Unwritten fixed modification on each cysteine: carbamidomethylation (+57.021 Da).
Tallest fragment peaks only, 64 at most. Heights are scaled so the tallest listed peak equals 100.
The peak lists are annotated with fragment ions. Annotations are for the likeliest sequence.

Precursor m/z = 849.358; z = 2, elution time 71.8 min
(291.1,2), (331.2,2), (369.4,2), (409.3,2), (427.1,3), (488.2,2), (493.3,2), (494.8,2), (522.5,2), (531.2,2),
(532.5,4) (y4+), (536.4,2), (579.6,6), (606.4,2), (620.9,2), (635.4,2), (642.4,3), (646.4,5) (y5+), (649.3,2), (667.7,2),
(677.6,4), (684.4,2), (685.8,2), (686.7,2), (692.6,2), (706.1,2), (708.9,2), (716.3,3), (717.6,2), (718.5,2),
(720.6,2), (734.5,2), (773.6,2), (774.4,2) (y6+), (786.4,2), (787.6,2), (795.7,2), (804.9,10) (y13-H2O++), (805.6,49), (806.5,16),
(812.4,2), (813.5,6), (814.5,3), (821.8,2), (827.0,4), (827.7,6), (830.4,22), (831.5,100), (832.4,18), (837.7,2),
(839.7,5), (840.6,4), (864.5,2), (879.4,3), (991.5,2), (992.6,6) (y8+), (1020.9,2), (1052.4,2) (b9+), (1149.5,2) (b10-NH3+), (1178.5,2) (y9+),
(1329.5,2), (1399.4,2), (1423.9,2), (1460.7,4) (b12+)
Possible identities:
  AMDSDWFAQNYMGR(+6.02) (99%)
Modifications: a heavy SILAC label on R14
Chemical formula: C67[13C]6H102N20O23S2
Monoisotopic mass: 1696.7069 Da
Cleavages seen: 6 of 13
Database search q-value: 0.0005
Observed mass: 1696.701 Da

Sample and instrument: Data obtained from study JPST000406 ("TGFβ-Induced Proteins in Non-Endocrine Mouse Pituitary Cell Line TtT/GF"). Organism of origin: Mus musculus. Protease for the digest: trypsin. MS/MS acquired on LTQ Orbitrap. Fragment tolerance: 0.5 m/z.